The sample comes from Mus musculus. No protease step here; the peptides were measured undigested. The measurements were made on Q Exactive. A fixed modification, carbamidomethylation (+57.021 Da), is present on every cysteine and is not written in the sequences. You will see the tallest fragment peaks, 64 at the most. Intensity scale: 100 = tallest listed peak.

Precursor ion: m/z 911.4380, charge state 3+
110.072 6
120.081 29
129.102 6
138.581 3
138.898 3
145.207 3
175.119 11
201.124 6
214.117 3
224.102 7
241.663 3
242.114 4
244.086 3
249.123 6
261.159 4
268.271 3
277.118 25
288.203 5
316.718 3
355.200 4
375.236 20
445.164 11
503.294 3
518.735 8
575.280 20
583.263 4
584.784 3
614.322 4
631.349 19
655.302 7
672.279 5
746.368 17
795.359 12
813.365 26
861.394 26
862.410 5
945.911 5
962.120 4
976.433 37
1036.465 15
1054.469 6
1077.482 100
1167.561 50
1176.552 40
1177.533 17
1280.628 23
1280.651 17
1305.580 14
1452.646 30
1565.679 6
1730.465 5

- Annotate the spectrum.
  175.119 is y1+; 288.203 is y2+; 375.236 is y3+; 503.294 is y4+; 631.349 is y5+; 746.368 is y6+; 861.394 is y7+; 976.433 is y8+; 1077.482 is y9+; 1176.552 is y10+; 1305.580 is y11+; 1452.646 is y12+; 862.410 is y23+++; 445.164 is b3+; 655.302 is b5+; 813.365 is b7+; 1054.469 is b10+; 1167.561 is b11+; 1280.651 is b12+; 614.322 is y5-NH3+; 795.359 is b7-H2O+; 1036.465 is b10-H2O+; 518.735 is b10-H2O++; 575.280 is b11-H2O++; 201.124 is int(LS); 224.102 is int(PGS-H2O); 242.114 is int(PGS); 249.123 is int(FE-CO); 261.159 is int(IF); 277.118 is int(FE); 355.200 is int(PGSL); 110.072 is imm H; 120.081 is imm F

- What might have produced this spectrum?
  FCHPLSAPGSLIFEVTDDDQQSLR 0.99